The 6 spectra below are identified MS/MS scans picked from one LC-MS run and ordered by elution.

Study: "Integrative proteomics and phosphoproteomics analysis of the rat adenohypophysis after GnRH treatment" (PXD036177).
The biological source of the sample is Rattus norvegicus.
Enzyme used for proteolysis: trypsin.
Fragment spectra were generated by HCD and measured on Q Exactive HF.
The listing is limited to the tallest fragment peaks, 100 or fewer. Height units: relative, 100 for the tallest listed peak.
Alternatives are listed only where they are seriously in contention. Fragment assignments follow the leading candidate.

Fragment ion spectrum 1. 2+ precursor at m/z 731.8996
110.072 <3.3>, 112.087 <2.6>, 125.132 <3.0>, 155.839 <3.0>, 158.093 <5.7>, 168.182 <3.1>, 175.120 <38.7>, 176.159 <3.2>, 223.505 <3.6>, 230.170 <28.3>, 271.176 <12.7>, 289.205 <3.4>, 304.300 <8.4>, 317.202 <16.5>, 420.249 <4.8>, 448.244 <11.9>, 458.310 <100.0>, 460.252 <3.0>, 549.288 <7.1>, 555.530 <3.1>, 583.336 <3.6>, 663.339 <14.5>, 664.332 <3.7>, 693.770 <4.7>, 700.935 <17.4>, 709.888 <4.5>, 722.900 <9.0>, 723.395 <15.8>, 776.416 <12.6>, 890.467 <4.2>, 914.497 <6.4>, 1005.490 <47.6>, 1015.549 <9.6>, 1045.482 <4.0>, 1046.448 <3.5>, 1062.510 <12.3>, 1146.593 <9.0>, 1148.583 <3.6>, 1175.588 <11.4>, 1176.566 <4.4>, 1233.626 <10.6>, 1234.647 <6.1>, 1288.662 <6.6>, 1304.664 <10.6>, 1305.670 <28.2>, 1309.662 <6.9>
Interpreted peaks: 112.087 -> R-NH3 immonium, 158.093 -> y1-NH3, 175.120 -> y1, 230.170 -> tag ion, 271.176 -> y2-NH3, 289.205 -> a1, 317.202 -> b1, 420.249 -> a2, 448.244 -> b2, 458.310 -> y4, 549.288 -> b3, 663.339 -> b4, 722.900 -> p-H2O^2+, 723.395 -> p-NH3^2+, 776.416 -> b5, 890.467 -> b6, 914.497 -> y8, 1005.490 -> b7, 1015.549 -> y9, 1045.482 -> b8-NH3, 1062.510 -> b8, 1146.593 -> y10, 1175.588 -> b9, 1288.662 -> b10
Peptide candidates:
* [TMT6plex]-SMTNINDGLLR: 0.99
Modified residues: a TMT 6/10/11-plex tag on the N-terminus | Molecular formula: C58[13C]4H108N17[15N]O20S | Calculated mass: 1461.7813 Da | From protein: Inter-alpha-trypsin inhibitor heavy chain H3 (Itih3, Q63416)

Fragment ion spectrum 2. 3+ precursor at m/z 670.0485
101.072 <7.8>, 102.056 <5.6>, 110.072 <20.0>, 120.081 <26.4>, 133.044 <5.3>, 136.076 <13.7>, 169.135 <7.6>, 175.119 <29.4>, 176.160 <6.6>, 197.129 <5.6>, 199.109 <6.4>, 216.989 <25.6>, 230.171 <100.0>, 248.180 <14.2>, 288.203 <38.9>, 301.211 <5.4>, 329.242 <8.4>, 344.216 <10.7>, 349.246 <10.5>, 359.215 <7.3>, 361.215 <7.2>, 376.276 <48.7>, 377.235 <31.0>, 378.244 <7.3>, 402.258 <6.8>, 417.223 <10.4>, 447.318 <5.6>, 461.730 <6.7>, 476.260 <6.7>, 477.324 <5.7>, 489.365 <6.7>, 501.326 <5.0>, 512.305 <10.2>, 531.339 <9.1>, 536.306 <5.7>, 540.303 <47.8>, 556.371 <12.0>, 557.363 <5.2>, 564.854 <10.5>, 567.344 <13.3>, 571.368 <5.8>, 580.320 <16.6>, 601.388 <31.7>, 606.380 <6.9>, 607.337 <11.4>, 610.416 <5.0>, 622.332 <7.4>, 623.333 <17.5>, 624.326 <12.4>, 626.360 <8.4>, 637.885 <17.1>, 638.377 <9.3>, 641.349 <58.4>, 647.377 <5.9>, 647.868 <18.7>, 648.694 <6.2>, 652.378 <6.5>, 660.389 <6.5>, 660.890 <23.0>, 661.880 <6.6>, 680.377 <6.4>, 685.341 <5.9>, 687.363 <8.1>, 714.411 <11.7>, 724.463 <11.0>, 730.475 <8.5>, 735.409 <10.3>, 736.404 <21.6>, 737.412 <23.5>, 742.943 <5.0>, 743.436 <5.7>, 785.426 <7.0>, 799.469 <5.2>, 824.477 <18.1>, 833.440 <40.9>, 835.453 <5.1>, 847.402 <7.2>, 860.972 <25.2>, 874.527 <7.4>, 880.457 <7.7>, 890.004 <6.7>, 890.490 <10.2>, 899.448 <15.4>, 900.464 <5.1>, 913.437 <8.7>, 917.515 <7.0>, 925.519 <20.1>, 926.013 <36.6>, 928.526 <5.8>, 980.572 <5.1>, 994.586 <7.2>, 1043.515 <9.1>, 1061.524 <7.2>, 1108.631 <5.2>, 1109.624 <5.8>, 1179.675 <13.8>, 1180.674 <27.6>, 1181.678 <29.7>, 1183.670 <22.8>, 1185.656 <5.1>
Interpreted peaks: 102.056 -> E immonium, 136.076 -> Y immonium, 175.119 -> y1, 230.171 -> tag ion, 288.203 -> y2, 361.215 -> b1, 564.854 -> y8^2+, 647.868 -> b8^2+, 680.377 -> b4, 714.411 -> y6, 742.943 -> y12^2+, 824.477 -> y13^2+, 860.972 -> b12^2+, 880.457 -> b6, 917.515 -> b13^2+
Peptide candidates:
* [TMT6plex]-MYGVAEGK[TMT6plex]PLSELR: 0.90
Modified residues: a TMT 6/10/11-plex tag on the N-terminus and a TMT 6/10/11-plex tag on K8 | Molecular formula: C84[13C]8H152N20[15N]2O25S | Calculated mass: 2007.1229 Da | From protein: Fructose-2,6-bisphosphatase TIGAR (Tigar, A0A0G2K8S8)

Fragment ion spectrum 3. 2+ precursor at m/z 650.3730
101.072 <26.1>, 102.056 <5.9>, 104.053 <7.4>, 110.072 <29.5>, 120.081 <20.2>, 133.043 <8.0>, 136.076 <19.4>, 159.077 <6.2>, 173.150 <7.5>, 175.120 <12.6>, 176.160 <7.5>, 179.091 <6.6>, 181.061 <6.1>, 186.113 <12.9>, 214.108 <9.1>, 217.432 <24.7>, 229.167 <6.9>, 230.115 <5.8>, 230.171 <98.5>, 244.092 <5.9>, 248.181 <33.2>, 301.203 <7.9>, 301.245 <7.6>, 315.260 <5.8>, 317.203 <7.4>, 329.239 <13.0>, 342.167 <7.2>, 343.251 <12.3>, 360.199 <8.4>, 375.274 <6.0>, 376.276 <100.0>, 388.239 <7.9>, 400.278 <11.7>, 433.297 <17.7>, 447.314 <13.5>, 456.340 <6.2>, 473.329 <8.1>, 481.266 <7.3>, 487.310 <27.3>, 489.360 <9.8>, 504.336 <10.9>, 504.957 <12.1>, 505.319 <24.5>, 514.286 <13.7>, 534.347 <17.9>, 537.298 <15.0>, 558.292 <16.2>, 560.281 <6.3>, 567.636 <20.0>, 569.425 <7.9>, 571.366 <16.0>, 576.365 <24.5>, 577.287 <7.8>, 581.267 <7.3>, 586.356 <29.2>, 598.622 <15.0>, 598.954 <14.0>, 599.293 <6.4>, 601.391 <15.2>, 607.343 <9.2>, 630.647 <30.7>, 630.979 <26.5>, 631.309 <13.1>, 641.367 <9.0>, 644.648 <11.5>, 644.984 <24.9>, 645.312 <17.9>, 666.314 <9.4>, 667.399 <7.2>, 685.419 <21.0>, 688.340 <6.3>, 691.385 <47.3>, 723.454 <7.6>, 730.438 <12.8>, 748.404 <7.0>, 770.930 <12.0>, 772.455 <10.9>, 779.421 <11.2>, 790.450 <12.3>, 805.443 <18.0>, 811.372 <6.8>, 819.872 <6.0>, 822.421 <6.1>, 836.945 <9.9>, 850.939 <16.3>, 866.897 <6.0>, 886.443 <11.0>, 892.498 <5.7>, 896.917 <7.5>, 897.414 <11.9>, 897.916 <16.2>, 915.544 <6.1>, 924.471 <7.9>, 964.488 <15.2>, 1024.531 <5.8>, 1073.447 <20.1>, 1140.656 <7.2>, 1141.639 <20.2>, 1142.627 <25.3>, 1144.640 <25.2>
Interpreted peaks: 102.056 -> E immonium, 104.053 -> M immonium, 120.081 -> F immonium, 230.171 -> tag ion, 317.203 -> b1, 376.276 -> y1, 489.360 -> y2, 577.287 -> b3, 641.367 -> p-H2O^2+, 723.454 -> y4, 924.471 -> b6
Peptide candidates:
* [TMT6plex]-SMESFLK[TMT6plex]: 0.90
Modified residues: a TMT 6/10/11-plex tag on the N-terminus and a TMT 6/10/11-plex tag on K7 | Molecular formula: C53[13C]8H100N10[15N]2O16S | Calculated mass: 1298.7310 Da | From protein: RAS p21 protein activator 4 (Rasa4, D3ZQH9)

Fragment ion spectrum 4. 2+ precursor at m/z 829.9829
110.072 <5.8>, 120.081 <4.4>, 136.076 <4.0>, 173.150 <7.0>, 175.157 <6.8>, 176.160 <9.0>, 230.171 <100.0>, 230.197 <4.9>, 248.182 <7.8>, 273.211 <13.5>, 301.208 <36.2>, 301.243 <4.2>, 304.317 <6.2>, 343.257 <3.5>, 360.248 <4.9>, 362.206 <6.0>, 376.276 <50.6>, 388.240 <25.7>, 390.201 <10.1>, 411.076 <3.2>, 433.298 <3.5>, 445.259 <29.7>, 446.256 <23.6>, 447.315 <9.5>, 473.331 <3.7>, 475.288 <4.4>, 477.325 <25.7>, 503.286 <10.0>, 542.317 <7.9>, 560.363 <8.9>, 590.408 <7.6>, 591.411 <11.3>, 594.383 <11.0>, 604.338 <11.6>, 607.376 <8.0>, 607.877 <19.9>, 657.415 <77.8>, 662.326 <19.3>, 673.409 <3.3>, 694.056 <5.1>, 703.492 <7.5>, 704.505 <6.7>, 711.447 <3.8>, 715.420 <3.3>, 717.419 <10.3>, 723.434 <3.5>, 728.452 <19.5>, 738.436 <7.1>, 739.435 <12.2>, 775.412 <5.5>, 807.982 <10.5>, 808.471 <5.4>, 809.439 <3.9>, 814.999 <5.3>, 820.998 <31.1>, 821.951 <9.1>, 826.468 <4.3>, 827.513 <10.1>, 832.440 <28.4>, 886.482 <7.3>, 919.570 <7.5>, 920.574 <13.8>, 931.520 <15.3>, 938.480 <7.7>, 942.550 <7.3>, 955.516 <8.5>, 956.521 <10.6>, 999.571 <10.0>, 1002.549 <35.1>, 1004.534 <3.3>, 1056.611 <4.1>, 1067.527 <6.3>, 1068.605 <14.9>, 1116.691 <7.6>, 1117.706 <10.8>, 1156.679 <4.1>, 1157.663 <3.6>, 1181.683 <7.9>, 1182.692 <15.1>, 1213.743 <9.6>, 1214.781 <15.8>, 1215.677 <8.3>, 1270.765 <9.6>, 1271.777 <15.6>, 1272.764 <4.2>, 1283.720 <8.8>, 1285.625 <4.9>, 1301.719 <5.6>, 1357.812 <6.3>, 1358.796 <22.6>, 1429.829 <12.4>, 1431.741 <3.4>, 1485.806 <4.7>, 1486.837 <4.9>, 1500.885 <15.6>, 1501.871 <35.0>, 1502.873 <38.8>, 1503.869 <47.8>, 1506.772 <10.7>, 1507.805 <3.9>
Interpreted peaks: 230.171 -> tag ion, 362.206 -> a1, 376.276 -> y1, 390.201 -> b1, 475.288 -> a2, 503.286 -> b2, 560.363 -> y3, 604.338 -> b3, 657.415 -> y4, 717.419 -> b4, 728.452 -> y5, 827.513 -> y6, 832.440 -> b5, 931.520 -> b6, 942.550 -> y7, 1002.549 -> b7, 1156.679 -> y9
Peptide candidates:
* [TMT6plex]-C[Carbamidomethyl]LTIDVAPPSK[TMT6plex]: 0.99
Modified residues: a TMT 6/10/11-plex tag on the N-terminus, carbamidomethylation on C1 and a TMT 6/10/11-plex tag on K11 | Molecular formula: C68[13C]8H129N15[15N]2O21S | Calculated mass: 1657.9479 Da | From protein: Spliceosome associated factor 3, U4/U6 recycling protein (Sart3, D3ZAS8)

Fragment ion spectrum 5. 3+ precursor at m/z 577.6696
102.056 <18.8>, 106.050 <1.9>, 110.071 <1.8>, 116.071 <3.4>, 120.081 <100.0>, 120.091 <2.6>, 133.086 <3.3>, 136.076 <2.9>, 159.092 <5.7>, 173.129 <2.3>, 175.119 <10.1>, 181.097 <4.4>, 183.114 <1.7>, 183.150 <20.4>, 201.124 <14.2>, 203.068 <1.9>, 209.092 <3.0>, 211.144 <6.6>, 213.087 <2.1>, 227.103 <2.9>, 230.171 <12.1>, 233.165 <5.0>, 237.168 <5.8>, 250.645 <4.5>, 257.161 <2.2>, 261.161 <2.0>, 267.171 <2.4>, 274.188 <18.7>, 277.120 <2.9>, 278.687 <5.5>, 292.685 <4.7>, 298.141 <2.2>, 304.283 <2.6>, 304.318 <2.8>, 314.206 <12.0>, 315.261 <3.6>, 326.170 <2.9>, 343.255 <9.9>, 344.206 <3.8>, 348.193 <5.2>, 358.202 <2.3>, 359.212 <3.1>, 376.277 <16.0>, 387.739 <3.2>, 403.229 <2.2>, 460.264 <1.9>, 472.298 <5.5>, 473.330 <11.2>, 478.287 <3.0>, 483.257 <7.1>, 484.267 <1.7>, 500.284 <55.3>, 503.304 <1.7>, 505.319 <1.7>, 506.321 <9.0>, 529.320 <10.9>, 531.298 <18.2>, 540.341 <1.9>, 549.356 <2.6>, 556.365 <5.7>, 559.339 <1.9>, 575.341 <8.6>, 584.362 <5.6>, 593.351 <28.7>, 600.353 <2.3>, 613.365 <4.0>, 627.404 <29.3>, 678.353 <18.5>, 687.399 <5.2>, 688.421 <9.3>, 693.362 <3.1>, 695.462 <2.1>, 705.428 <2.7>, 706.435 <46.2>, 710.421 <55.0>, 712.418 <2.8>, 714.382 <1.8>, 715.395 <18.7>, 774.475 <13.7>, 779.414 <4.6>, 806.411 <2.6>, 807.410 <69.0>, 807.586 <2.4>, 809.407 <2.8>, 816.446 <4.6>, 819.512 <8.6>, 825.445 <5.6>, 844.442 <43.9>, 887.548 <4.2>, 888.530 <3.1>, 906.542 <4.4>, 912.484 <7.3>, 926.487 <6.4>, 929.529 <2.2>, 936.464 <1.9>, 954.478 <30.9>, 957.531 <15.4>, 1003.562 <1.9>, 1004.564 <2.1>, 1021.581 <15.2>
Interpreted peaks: 102.056 -> E immonium, 136.076 -> Y immonium, 175.119 -> y1, 230.171 -> tag ion, 250.645 -> y4^2+, 257.161 -> y2-NH3, 274.188 -> y2, 314.206 -> int. SLL, 315.261 -> a1, 326.170 -> int. DPI, 343.255 -> b1, 403.229 -> y3, 483.257 -> y4-NH3, 500.284 -> y4, 506.321 -> b2, 575.341 -> b3-H2O, 593.351 -> b3, 613.365 -> y5, 688.421 -> b4-H2O, 706.435 -> b4, 710.421 -> y6, 819.512 -> b5, 825.445 -> y7, 888.530 -> b6-H2O, 906.542 -> b6, 912.484 -> y8, 1003.562 -> b7-H2O, 1004.564 -> b7-H2O isotope, 1021.581 -> b7
Peptide candidates:
* [TMT6plex]-LYSLLSDPIPEVR: 0.99
Modified residues: a TMT 6/10/11-plex tag on the N-terminus | Molecular formula: C77[13C]4H132N17[15N]O23 | Calculated mass: 1729.9817 Da | From protein: Regulatory associated protein of MTOR, complex 1 (Rptor, D3ZDU2)

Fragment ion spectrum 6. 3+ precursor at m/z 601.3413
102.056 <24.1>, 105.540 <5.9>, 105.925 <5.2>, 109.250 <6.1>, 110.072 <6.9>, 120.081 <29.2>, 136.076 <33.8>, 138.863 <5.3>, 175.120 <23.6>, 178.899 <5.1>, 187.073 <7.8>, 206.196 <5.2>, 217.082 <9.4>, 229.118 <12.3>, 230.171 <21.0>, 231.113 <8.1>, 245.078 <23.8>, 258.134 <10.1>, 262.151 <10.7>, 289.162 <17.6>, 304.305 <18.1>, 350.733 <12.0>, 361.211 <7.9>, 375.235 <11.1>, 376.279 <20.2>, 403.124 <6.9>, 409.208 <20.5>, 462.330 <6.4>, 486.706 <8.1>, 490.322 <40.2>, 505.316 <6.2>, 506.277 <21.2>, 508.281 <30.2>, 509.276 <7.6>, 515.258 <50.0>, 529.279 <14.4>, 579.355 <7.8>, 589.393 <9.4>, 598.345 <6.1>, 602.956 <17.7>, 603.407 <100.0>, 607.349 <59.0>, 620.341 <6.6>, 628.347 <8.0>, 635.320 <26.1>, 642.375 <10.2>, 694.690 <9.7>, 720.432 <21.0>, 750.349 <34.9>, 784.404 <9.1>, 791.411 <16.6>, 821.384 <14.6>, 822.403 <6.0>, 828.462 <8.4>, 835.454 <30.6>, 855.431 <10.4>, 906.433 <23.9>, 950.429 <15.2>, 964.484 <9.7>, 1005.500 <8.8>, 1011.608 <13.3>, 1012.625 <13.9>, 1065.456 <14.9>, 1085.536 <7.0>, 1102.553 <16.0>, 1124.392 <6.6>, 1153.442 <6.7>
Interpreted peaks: 102.056 -> E immonium, 120.081 -> F immonium, 136.076 -> Y immonium, 175.120 -> y1, 230.171 -> tag ion, 258.134 -> y4^2+, 289.162 -> y2, 409.208 -> int. PPVD, 462.330 -> a2, 490.322 -> b2, 515.258 -> y4, 603.407 -> b3, 628.347 -> y5, 791.411 -> y6, 906.433 -> y7, 1005.500 -> y8, 1011.608 -> b7, 1085.536 -> y9-NH3, 1102.553 -> y9
Peptide candidates:
* [TMT6plex]-FILPPVDYLPENR: 0.99
Modified residues: a TMT 6/10/11-plex tag on the N-terminus | Molecular formula: C83[13C]4H133N18[15N]O22 | Calculated mass: 1800.9977 Da